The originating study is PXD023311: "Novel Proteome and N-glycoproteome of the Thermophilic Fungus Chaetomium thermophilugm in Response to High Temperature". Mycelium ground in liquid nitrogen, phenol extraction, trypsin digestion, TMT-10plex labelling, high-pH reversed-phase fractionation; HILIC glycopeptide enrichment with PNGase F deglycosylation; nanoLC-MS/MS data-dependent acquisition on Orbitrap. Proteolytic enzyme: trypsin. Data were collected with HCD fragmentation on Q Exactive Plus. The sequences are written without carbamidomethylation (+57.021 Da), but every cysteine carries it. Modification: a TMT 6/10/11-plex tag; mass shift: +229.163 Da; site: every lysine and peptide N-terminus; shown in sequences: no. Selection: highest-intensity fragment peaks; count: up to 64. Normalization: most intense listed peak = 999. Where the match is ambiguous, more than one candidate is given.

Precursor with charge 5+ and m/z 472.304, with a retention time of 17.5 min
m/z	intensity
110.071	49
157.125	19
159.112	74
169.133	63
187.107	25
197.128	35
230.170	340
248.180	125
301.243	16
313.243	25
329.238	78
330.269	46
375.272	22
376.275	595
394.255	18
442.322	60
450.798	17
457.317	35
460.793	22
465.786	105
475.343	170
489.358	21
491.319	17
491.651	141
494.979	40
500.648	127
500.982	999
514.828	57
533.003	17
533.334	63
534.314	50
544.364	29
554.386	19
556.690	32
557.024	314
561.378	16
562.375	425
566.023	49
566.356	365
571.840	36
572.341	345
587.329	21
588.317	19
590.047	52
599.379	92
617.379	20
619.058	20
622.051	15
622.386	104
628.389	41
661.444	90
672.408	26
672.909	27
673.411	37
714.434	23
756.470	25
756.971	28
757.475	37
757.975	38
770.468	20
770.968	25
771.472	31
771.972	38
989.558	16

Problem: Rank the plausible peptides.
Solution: VINKDDKPVVSVK, probability 99%

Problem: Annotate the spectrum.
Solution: {"159.11": "internal-VS-CO", "169.13": "internal-PV-CO", "187.11": "internal-VS", "197.13": "internal-PV", "230.17": "cleaved tag", "301.24": "a1", "329.24": "b1", "376.28": "y1", "442.32": "b2", "457.32": "b4^2+", "475.34": "y2", "500.98": "b7^3+", "514.83": "b5^2+", "533.33": "b8^3+", "544.36": "y3-H2O", "554.39": "internal-KPV", "562.38": "y3", "566.36": "b9^3+", "572.34": "b6^2+", "588.32": "internal-KDD", "599.38": "b10^3+", "628.39": "b11^3+", "661.44": "y4", "714.43": "y9-NH3^2+"}

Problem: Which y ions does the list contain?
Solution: y1, y2, y3 and y4.